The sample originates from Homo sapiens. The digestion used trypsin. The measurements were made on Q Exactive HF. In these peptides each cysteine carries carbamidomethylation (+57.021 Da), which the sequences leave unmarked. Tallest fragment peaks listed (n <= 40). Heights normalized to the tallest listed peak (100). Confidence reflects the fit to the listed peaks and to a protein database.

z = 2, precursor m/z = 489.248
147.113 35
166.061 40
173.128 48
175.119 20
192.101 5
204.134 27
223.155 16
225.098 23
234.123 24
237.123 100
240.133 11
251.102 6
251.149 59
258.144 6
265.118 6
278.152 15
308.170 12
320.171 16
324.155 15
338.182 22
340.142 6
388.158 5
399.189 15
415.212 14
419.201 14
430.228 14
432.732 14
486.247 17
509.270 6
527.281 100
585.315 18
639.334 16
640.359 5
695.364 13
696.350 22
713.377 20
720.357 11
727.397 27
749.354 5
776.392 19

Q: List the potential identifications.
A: TYQVAHMK (0.99)

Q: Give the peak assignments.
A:
y1 147.113
y2 278.152
y3 415.212
y4 486.247
y5 585.315
y6 713.377
b2 265.118
y6-NH3 696.350
a2 237.123
VAH internal 308.170
AHM internal 340.142

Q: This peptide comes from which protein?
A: Multidrug resistance-associated protein 1 (ABCC1, P33527), residues 489 to 496.

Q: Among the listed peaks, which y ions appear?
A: y1, y2, y3, y4, y5 and y6.

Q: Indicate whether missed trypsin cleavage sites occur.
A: Count: 0.